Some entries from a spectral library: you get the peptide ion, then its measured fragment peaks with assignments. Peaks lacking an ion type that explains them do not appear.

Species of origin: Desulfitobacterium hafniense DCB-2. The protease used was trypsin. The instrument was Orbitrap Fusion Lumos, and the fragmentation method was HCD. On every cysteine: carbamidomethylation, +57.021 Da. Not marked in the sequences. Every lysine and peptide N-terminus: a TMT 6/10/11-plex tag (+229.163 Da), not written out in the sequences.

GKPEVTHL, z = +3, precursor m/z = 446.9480
110.072	100	imm(H)
227.105	3	PE internal
230.172	14	whole tag
239.116	5	TH internal
251.153	6	y(2)-H2O
269.163	18	y(2)
322.732	15	b(2)²⁺
435.780	87	b(4)²⁺
485.315	38	b(5)²⁺
526.834	22	b(6)-H2O²⁺
535.839	23	b(6)²⁺
870.551	4	b(4)
How sure: highly likely

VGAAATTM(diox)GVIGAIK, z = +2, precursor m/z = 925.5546
230.172	100	whole tag
301.246	29	a(1)
322.110	4	TM(diox)G internal
329.242	24	b(1)
376.279	47	y(1)
386.264	24	b(2)
429.306	20	a(3)
457.301	38	b(3)
489.364	20	y(2)
500.344	11	a(4)
528.339	42	b(4)
560.402	10	y(3)
571.381	6	a(5)
599.377	29	b(5)
617.424	38	y(4)
672.430	4	a(6)
700.425	16	b(6)
730.508	21	y(5)
783.462	4	b(7)-H2O
801.473	9	b(7)
886.599	8	y(7)
964.504	15	b(8)
1021.526	45	b(9)
1049.631	6	y(8)
1092.600	23	a(10)
1120.595	31	b(10)
1150.678	9	y(9)
1233.680	14	b(11)
1251.727	6	y(10)
1290.701	14	b(12)
1322.763	5	y(11)
1361.738	8	b(13)
1521.859	6	y(14)
How sure: highly likely

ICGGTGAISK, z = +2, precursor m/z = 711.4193
230.172	100	whole tag
315.262	24	a(1)
343.257	19	b(1)
376.279	14	y(1)
463.312	26	y(2)
475.295	6	a(2)
503.290	12	b(2)
560.311	6	b(3)
576.397	10	y(3)
589.338	3	a(4)
617.333	7	b(4)
647.435	4	y(4)
690.387	7	a(5)
704.457	8	y(5)
718.382	7	b(5)
775.404	19	b(6)
805.505	4	y(6)
818.446	13	a(7)
846.441	25	b(7)
862.527	4	y(7)
919.549	9	y(8)
931.531	4	a(8)
959.526	11	b(8)
1046.559	4	b(9)
1079.581	17	y(9)
How sure: almost certain

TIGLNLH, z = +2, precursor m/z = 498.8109
110.072	52	imm(H)
143.119	1	IG-CO internal
156.078	100	y(1)
171.114	1	IG internal
230.172	12	whole tag
251.153	4	y(2)-H2O
269.163	8	y(2)
285.158	1	GLN internal
303.226	4	a(1)
331.221	18	b(1)
366.181	1	y(3)-NH3
383.207	3	y(3)
398.243	1	IGLN internal
416.311	5	a(2)
426.296	1	b(2)-H2O
444.306	14	b(2)
473.333	2	a(3)
490.297	1	parent-NH3²⁺
501.328	48	b(3)
586.418	17	a(4)
614.413	42	b(4)
700.461	17	a(5)
710.446	2	b(5)-H2O
728.456	72	b(5)
813.546	7	a(6)
841.541	7	b(6)
How sure: almost certain

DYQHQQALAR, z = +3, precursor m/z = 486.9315
101.072	10	imm(Q)
110.072	100	imm(H)
136.077	13	imm(Y)
158.094	10	y(1)-NH3
175.121	34	y(1)
185.130	6	AL internal
229.132	13	y(2)-NH3
230.172	21	whole tag
246.158	10	y(2)
266.127	7	QH internal
345.201	41	b(1)
359.243	9	y(3)
387.196	12	b(4)²⁺
430.281	28	y(4)
451.227	11	b(5)²⁺
480.270	18	a(2)
508.266	46	b(2)
541.314	12	y(5)-NH3
558.341	39	y(5)
608.330	34	a(3)
636.325	94	b(3)
669.374	19	y(6)-NH3
686.400	41	y(6)
745.389	9	a(4)
773.384	12	b(4)
823.460	12	y(7)
How sure: almost certain